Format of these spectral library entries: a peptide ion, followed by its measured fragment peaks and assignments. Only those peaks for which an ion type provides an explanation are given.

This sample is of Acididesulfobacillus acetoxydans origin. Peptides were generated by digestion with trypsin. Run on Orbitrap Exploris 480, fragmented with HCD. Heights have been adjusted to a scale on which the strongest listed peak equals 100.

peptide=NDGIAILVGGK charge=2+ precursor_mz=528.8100
    129.103 = 70 "y1-18"
    202.084 = 23 "a2"
    230.079 = 100 "b2"
    261.157 = 57 "y3"
    287.100 = 46 "b3"
    343.200 = 22 "y4-17"
    360.226 = 38 "y4"
    473.310 = 39 "y5"
    586.395 = 26 "y6"
    827.532 = 37 "y9"
Assignment confidence: confident, 99%

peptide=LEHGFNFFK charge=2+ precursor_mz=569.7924
    110.072 = 37 "immonium H"
    120.081 = 54 "immonium F"
    129.103 = 35 "y1-18"
    130.087 = 14 "y1-17"
    147.114 = 28 "y1"
    215.140 = 18 "a2"
    243.136 = 6 "b2"
    294.182 = 14 "y2"
    362.182 = 4 "b3-18"
    380.194 = 12 "b3"
    441.247 = 5 "y3"
    448.726 = 100 "y7^2+"
    456.198 = 6 "internal HGFN"
    504.244 = 14 "y8-18^2+"
    513.250 = 11 "y8^2+"
    555.292 = 5 "y4"
    584.287 = 4 "b5"
    698.329 = 12 "b6"
    702.360 = 8 "y5"
    759.386 = 46 "y6"
    845.396 = 20 "b7"
    896.446 = 27 "y7"
Assignment confidence: confident, 99%

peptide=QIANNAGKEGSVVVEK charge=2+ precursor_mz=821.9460
    129.103 = 6 "y1-18"
    130.087 = 3 "y1-17"
    147.114 = 11 "y1"
    214.156 = 22 "a2"
    224.140 = 3 "b2-18"
    242.151 = 14 "b2"
    258.146 = 10 "y2-18"
    276.157 = 20 "y2"
    295.179 = 4 "b3-18"
    296.161 = 3 "b3-17"
    300.132 = 3 "internal ANN"
    313.187 = 7 "b3"
    375.226 = 19 "y3"
    409.222 = 3 "b4-18"
    427.232 = 2 "b4"
    474.298 = 10 "y4"
    524.253 = 6 "b5-17"
    541.274 = 3 "b5"
    576.297 = 4 "b12-18^2+"
    585.304 = 3 "b12^2+"
    594.303 = 3 "b6-18"
    595.286 = 10 "b6-17"
    608.834 = 5 "y12^2+"
    612.320 = 5 "b6"
    625.829 = 5 "b13-18^2+"
    634.835 = 4 "b13^2+"
    665.857 = 9 "y13^2+"
    701.374 = 24 "y14^2+"
    717.419 = 10 "y7"
    757.910 = 5 "y15^2+"
    812.941 = 45 "parent-18^2+"
    813.435 = 100 "parent-17^2+"
    846.462 = 17 "y8"
    909.452 = 3 "b9-17"
    974.553 = 4 "y9"
    1031.576 = 22 "y10"
    1102.620 = 13 "y11"
    1151.584 = 3 "b12-18"
    1152.558 = 5 "b12-17"
    1169.588 = 3 "b12"
    1216.653 = 9 "y12"
    1250.645 = 3 "b13-18"
    1251.642 = 6 "b13-17"
    1268.667 = 5 "b13"
    1330.706 = 8 "y13"
    1350.717 = 4 "b14-17"
    1367.734 = 4 "b14"
    1384.721 = 3 "y14-17"
    1401.739 = 18 "y14"
Assignment confidence: confident, 99%